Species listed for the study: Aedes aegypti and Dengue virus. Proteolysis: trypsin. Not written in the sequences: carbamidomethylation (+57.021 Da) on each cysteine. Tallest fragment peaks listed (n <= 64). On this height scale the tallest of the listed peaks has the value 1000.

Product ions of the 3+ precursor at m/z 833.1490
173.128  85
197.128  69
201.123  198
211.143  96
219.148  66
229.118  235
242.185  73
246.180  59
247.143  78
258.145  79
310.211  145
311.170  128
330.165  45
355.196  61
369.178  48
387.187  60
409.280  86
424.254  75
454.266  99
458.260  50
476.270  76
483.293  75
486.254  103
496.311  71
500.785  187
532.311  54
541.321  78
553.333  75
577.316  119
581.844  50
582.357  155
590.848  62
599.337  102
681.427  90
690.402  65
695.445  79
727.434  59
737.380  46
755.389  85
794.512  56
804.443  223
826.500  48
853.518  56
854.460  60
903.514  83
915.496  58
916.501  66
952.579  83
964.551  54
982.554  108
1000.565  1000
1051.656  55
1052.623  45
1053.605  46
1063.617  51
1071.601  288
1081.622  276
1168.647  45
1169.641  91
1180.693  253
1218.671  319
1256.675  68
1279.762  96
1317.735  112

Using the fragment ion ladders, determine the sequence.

A neutral mass of 2496.425 Da follows from the precursor at m/z 833.1490 with charge 3+.

y ions read from the C-terminal end; the starting point is water plus a proton (19.018):
y2 246.180: +227.162 = tentatively K + V, order unknown
y4 476.270: +230.090 = tentatively E + T, or M + V, order unknown
y5 577.316: +101.046 = T
y6 690.402: +113.086 = L/I
y7 804.443: +114.041 = N
y8 903.514: +99.071 = V
y9 1000.565: +97.051 = P
y10 1071.601: +71.036 = A
y11 1218.671: +147.070 = F
y12 1317.735: +99.064 = V
Interval from the last y ion to the full peptide (MH+): 1179.70 = a stretch of undetermined residues

Start at 1.007 (a proton) and follow the b series from the N-terminus:
b2 229.118: +228.111 = tentatively D + L/I, or E + V, or M + P, order unknown
b3 330.165: +101.047 = T
b4 387.187: +57.022 = G
b5 486.254: +99.067 = V
b6 599.337: +113.083 = L/I
b7 727.434: +128.097 = K
b 982.554: +255.120 = a stretch of undetermined residues
b 1081.622: +99.068 = V
b 1180.693: +99.071 = V
b 1279.762: +99.069 = V

That gives {228.111}TGVLK{255.120}VVVFAPVNLT{230.090}{227.162}; these steps do not settle the rest. Read L as L or I.

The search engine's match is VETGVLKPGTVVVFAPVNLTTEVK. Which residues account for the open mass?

VE accounts for the 228.111 gap (calc. 228.111).
PGT accounts for the 255.120 gap (calc. 255.122).
TE accounts for the 230.090 gap (calc. 230.090).
VK accounts for the 227.162 gap (calc. 227.163).
The whole peptide comes to 2496.420 Da, against 2496.425 measured.

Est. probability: 99%
Peak identities:
| m/z | ion |
|---|---|
| 246.180 | y2 |
| 476.270 | y4 |
| 577.316 | y5 |
| 690.402 | y6 |
| 804.443 | y7 |
| 903.514 | y8 |
| 1000.565 | y9 |
| 500.785 | y9++ |
| 1071.601 | y10 |
| 1218.671 | y11 |
| 1317.735 | y12 |
| 229.118 | b2 |
| 330.165 | b3 |
| 387.187 | b4 |
| 486.254 | b5 |
| 599.337 | b6 |
| 727.434 | b7 |
| 982.554 | b10 |
| 1081.622 | b11 |
| 1180.693 | b12 |
| 590.848 | b12++ |
| 1279.762 | b13 |
| 458.260 | y4-H2O |
| 369.178 | b4-H2O |
| 964.551 | b10-H2O |
| 1063.617 | b11-H2O |
| 532.311 | b11-H2O++ |
| 581.844 | b12-H2O++ |
| 201.123 | a2 |
| 197.128 | int PV |
| 219.148 | int VF-CO |
| 242.185 | int LK |
| 247.143 | int VF |
| 258.145 | int TGV |
| 311.170 | int PVN |
| 355.196 | int PGTV |
| 424.254 | int PVNL |
| 454.266 | int PGTVV |
| 553.333 | int PGTVVV |